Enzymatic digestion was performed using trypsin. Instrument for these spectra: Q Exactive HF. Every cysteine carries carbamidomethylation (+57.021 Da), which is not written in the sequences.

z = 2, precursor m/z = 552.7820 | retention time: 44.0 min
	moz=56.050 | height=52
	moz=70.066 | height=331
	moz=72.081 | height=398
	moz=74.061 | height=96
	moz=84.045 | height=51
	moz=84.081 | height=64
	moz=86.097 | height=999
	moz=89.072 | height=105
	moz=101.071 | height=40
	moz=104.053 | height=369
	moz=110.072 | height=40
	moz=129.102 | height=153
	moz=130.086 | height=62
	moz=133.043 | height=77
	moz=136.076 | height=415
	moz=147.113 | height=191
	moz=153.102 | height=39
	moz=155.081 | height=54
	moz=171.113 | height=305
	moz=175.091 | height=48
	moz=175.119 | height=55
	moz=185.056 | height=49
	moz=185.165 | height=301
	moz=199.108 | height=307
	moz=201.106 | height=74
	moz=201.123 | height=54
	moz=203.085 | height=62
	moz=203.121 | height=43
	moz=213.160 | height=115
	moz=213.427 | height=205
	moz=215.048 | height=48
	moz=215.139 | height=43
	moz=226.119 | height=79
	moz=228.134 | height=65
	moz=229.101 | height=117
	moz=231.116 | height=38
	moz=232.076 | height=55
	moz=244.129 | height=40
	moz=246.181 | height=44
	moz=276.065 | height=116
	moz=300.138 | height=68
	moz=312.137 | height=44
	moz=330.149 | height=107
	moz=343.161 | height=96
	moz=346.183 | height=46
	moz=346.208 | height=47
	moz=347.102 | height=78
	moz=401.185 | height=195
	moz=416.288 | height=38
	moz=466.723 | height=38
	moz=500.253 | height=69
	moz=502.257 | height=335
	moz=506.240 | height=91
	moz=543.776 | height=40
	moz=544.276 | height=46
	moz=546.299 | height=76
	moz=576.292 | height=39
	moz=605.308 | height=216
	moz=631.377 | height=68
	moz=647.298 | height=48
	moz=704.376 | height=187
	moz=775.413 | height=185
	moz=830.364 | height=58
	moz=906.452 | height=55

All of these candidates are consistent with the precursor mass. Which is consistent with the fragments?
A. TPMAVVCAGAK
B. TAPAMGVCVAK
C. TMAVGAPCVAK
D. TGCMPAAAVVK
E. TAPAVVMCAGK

A, which is TPMAVVCAGAK.

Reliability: confident
Assigned peaks:
m/z 147.113: y1
m/z 346.208: y4
m/z 506.240: y5
m/z 605.308: y6
m/z 704.376: y7
m/z 775.413: y8
m/z 906.452: y9
m/z 502.257: y10++
m/z 199.108: b2
m/z 330.149: b3
m/z 401.185: b4
m/z 500.253: b5
m/z 129.102: y1-H2O
m/z 130.086: y1-NH3
m/z 201.123: y2-NH3
m/z 312.137: b3-H2O
m/z 74.061: a1
m/z 171.113: a2
m/z 543.776: precursor-H2O++
m/z 175.091: int MA-CO
m/z 201.106: int PM-CO
m/z 203.085: int MA
m/z 229.101: int PM
m/z 232.076: int CA
m/z 300.138: int PMA
m/z 70.066: immonium P
m/z 72.081: immonium V
m/z 84.081: immonium K-NH3
m/z 104.053: immonium M
m/z 133.043: immonium C(cam)
m/z 544.276: precursor-H2O++ 13C